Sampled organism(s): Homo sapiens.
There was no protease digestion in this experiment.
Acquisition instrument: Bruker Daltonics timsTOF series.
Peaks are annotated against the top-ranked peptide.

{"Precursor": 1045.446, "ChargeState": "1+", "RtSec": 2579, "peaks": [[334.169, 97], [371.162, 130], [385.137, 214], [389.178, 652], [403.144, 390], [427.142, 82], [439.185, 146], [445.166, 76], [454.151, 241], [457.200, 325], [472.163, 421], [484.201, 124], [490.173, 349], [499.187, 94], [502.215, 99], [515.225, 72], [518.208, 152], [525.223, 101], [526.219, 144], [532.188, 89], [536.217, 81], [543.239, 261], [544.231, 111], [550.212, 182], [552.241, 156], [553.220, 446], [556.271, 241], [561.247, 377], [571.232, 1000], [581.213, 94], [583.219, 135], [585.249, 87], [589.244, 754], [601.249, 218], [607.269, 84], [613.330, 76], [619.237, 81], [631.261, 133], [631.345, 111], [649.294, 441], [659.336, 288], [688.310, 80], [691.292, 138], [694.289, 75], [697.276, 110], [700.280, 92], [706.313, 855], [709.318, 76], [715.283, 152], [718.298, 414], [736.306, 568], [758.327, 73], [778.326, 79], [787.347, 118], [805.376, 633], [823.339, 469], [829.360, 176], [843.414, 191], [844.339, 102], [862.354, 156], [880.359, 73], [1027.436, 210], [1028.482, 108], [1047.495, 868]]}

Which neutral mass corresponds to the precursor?
Neutral mass: 1044.439 Da; formula: (m/z − 1.00728) × 1.

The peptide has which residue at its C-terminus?
Phenylalanine [F].

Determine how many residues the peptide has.
It has 10 residues.

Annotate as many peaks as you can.
457.20	y4
556.27	y5 +V
758.33	y7 +DS
829.36	y8 +A
403.14	b4
490.17	b5 +S
589.24	b6 +V
736.31	b7 +F
823.34	b8 +S
880.36	b9 +G
472.16	b5-18
571.23	b6-18
718.30	b7-18
862.35	b9-18
561.25	a6
334.17	internal-SVF

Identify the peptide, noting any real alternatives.
SEADSVFSGF [99%]

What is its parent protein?
Complement C1q subcomponent subunit A (C1QA, P02745), residues 230 to 239.

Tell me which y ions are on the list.
y4, y5, y7 and y8.

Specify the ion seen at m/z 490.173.
mz=490.173; ion=b5; description=the first 5 residues (SEADS), charge 1+

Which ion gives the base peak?
At m/z 571.232: b6-18, corresponding to the first 6 residues (SEADSV), charge 1+ after loss of water.